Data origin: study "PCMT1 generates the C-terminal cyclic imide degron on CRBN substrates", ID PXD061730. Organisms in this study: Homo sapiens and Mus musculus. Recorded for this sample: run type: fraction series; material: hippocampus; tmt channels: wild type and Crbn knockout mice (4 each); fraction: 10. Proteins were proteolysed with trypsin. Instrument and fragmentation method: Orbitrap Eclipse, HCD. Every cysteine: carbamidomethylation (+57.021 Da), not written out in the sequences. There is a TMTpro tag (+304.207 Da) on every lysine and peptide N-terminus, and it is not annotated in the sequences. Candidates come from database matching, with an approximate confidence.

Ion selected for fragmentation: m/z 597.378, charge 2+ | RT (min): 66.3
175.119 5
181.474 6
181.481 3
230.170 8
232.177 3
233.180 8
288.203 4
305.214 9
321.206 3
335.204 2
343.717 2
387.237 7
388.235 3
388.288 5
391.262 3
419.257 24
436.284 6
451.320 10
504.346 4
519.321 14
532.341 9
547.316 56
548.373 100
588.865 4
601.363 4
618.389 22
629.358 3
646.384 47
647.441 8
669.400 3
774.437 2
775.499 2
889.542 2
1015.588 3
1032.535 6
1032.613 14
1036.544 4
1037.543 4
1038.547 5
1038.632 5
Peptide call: GGGAVPK (prob. 90%)
Elemental formula: C41[13C]14H94N10[15N]4O14 | Calculated mass: 1192.7425 Da | Cleavages seen: 4 of 6 | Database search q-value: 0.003 | Protein match: F-actin-uncapping protein LRRC16A (CARMIL1, Q5VZK9) | Observed mass: 1192.741 Da | Termini: one end was not made by the enzyme
Explained peaks: y(2)+ 548.373, b(4)+ 547.316, b(5)+ 646.384, b(2)+ 419.257, a(5)+ 618.389, a(4)+ 519.321, y(1)+ 451.320, cleaved tag 305.214, y(3)+ 647.441, prec-NH3++ 588.865, a(2)+ 391.262, y(5)+ 775.499